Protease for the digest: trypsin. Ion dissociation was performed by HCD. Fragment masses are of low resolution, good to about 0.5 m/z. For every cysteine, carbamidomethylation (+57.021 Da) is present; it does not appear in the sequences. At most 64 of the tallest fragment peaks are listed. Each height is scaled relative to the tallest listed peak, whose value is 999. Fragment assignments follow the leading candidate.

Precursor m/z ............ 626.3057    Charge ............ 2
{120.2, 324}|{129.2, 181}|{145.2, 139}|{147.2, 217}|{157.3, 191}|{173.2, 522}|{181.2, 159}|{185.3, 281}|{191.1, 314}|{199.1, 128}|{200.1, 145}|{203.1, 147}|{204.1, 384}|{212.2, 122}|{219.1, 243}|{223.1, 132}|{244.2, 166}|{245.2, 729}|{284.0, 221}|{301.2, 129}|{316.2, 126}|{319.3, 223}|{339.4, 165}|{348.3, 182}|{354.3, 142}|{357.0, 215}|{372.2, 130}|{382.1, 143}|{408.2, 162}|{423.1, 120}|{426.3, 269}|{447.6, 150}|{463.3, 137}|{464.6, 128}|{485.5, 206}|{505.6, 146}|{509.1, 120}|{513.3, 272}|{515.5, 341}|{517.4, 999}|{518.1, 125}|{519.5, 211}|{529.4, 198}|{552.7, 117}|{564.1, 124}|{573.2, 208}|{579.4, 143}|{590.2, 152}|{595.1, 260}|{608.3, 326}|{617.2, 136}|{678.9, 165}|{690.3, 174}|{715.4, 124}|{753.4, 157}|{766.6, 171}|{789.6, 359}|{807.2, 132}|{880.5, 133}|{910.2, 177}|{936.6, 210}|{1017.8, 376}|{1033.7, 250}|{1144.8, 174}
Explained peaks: [(147.2, "y1"), (204.1, "y2"), (319.3, "y3"), (505.6, "y5"), (690.3, "y7"), (789.6, "y8"), (936.6, "y9"), (1033.7, "y10"), (517.4, "y10++"), (219.1, "b2"), (316.2, "b3"), (463.3, "b4"), (129.2, "y1-H2O"), (301.2, "y3-H2O"), (191.1, "a2"), (120.2, "Imm-F")]
Rank 1: AFPM(+15.99)VNASVDGK
Confidence in the match: 99%
PTMs: oxidation on M4 | Monoisotopic mass: 1250.5965 Da | Intensity explained: 32% | Bond coverage: 8 of 11 | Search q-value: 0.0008 | Organism: Deinococcus radiodurans | Precursor neutral mass: 1250.597 Da